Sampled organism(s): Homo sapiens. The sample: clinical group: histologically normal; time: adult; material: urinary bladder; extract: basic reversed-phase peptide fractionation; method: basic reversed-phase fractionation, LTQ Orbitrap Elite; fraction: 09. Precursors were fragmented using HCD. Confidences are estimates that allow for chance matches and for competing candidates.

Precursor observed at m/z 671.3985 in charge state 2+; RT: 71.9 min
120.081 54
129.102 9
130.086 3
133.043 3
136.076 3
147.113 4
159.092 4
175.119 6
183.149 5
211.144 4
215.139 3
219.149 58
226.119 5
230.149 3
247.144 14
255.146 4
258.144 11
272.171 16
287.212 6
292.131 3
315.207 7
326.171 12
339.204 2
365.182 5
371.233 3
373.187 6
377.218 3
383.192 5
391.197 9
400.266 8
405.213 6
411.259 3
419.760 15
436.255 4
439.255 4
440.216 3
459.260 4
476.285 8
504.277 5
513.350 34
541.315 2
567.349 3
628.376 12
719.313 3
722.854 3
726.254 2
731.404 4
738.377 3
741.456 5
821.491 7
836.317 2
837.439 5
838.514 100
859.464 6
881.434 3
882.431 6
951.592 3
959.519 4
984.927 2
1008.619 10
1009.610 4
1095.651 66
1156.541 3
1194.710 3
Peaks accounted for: 175.119 y1 | 272.171 y2 | 400.266 y3 | 513.350 y4 | 628.376 y5 | 741.456 y6 | 371.233 y6²⁺ | 838.514 y7 | 419.760 y7²⁺ | 951.592 y8 | 1008.619 y9 | 1095.651 y10 | 1194.710 y11 | 247.144 b2 | 391.197 b4 | 504.277 b5 | 255.146 y2-NH3 | 821.491 y7-NH3 | 373.187 b4-H2O | 219.149 a2 | 476.285 a5 | 183.149 internal-LP-CO | 211.144 internal-LP | 258.144 internal-SGL | 326.171 internal-PLD | 439.255 internal-LPLD | 567.349 internal-PLDIK | 120.081 imm. F
Proposed peptide: FVSGLPLDIKPR, very strong
Mods: none; Precursor mass error: +0.6 ppm; Share of listed intensity explained: 78%; Backbone bonds with an ion: 11 of 11; Protein's organism: Homo sapiens